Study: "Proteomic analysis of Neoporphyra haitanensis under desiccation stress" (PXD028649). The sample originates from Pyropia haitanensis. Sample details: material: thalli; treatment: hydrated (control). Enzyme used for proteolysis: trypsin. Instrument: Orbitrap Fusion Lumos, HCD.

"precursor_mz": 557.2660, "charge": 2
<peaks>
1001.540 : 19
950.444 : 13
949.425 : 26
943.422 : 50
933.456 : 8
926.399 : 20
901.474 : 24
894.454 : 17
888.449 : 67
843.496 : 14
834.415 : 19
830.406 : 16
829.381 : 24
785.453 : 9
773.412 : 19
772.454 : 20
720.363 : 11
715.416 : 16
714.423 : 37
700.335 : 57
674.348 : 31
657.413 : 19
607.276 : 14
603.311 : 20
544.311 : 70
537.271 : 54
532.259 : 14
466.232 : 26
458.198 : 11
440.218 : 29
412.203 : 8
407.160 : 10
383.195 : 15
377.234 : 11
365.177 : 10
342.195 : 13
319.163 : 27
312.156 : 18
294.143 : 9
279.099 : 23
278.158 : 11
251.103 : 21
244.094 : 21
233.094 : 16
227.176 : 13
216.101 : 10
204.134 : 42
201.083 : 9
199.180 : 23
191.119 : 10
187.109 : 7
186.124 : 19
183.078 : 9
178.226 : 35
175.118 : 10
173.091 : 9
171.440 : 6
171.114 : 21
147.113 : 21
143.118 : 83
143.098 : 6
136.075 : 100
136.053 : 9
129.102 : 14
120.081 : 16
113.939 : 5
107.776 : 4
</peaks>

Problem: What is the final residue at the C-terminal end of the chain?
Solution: K, lysine.

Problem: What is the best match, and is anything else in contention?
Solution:
1. GLNEYAFDGK, 99%

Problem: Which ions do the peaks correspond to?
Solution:
* 136.075 = immonium Y
* 143.118 = a2
* 700.335 = y6
* 537.271 = y5
* 943.422 = y8
* 204.134 = y2
* 319.163 = y3
* 466.232 = y4
* 829.381 = y7
* 147.113 = y1
* 171.114 = b2
* 926.399 = y8-17
* 186.124 = y2-18
* 120.081 = immonium F
* 129.102 = y1-18
* 407.160 = internal NEY
* 187.109 = y2-17

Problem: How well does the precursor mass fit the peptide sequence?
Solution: The calculated m/z is 557.2642, so the error is +3.2 ppm.

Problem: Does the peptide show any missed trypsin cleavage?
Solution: None were missed.

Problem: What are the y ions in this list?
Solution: y1, y2, y3, y4, y5, y6, y7 and y8.